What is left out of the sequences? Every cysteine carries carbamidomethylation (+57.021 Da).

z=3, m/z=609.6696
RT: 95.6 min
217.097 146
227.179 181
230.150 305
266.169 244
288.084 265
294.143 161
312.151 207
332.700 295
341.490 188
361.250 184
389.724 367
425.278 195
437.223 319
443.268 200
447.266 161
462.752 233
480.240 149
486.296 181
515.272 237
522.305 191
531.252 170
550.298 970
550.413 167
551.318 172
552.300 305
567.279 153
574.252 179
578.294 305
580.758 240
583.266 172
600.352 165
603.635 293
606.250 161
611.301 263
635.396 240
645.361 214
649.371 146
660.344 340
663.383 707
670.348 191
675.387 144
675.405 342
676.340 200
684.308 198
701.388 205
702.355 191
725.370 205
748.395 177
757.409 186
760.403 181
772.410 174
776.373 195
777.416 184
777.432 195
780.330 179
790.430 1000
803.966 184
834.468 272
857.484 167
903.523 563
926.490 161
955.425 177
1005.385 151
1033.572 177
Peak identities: 361.250 = y3 +ITK; 675.405 = y6 +SLN; 790.430 = y7 +D; 903.523 = y8 +L; 550.298 = b5; 663.383 = b6 +L; 777.432 = b7 +N; 462.752 = b8^2 +F; 230.150 = y2-H2O; 772.410 = y7-H2O; 1033.572 = y9-NH3; 645.361 = b6-H2O; 760.403 = b7-NH3; 725.370 = b13-NH3^2; 522.305 = a5
Matches:
1. HIDAILNFLDSLNITK	strong, 90%
Monoisotopic mass: 1825.9938 Da | Mass error: -3.7 ppm | Explained intensity: 36% | Bond coverage: 7 of 15 | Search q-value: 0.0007 | Measured neutral mass: 1825.987 Da | Stretches of unproven order: H1-I5, S11-N13, I14-K16

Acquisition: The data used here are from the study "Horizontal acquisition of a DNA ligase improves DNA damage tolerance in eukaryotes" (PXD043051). The sample was taken from Adineta vaga. Soluble protein extraction by Dounce lysis, dialysis, FASP tryptic digestion, nanoUHPLC (C18 25 cm) on timsTOF Pro (Bruker) nanoLC-MS/MS. The sample: material: whole animal soluble protein extract. Protein digestion was performed with trypsin. The mass spectrometer used for acquisition was timsTOF Pro.